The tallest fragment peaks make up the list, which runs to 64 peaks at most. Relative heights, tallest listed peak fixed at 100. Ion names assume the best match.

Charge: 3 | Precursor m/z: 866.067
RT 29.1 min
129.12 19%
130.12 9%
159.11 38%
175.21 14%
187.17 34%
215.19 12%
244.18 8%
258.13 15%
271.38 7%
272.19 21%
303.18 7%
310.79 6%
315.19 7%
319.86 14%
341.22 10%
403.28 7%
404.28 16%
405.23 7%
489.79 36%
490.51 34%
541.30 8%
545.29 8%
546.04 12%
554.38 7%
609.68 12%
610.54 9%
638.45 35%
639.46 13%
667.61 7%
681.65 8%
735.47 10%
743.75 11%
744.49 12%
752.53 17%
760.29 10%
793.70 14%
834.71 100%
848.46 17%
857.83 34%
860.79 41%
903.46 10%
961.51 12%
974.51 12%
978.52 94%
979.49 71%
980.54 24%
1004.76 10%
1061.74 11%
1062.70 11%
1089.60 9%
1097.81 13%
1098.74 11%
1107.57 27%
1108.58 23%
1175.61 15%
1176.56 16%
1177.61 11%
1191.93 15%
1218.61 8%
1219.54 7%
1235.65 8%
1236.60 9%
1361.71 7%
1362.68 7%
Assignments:
ion	m/z
y1	175.21
y2	303.18
y3	404.28
y4	541.30
y4^2+	271.38
y5	638.45
y5^2+	319.86
y6	752.53
y8	978.52
y8^2+	489.79
y9	1107.57
y9^2+	554.38
y10	1235.65
y18^2+	1004.76
y20^2+	1097.81
y22^2+	1191.93
b2	215.19
b3	272.19
b4	403.28
b9	903.46
b10	974.51
b13	1175.61
b14	1361.71
b14^2+	681.65
y6-17	735.47
y8-17	961.51
y9-18	1089.60
y10-17	1218.61
a2	187.17
a3	244.18
W immonium	159.11
y5 isotope	639.46
y8 isotope	979.49
y9 isotope	1108.58
y10-17 isotope	1219.54
b14 isotope	1362.68
Sequence: DVGMADKSVASGGWQEPENPHTQR, 0.99
Chemical formula: C108H166N34O39S
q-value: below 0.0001
Taxon: Mus musculus
Precursor neutral mass: 2595.179 Da

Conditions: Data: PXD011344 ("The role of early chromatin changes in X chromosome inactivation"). Biological source: Mus musculus. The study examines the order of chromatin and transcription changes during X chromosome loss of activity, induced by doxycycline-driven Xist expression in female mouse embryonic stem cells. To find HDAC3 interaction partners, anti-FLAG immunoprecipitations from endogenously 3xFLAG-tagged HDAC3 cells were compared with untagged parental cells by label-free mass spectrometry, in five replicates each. The sample: strain: TX1072 female embryonic stem cell line or derived clone; material: embryonic stem cell nuclear extract; extract: anti-FLAG immunoprecipitation, on-bead digest. The digesting enzyme was trypsin. The fragmentation method was HCD, and the measurements were made on Orbitrap Fusion. Expect fragment mass errors of up to 0.5 m/z.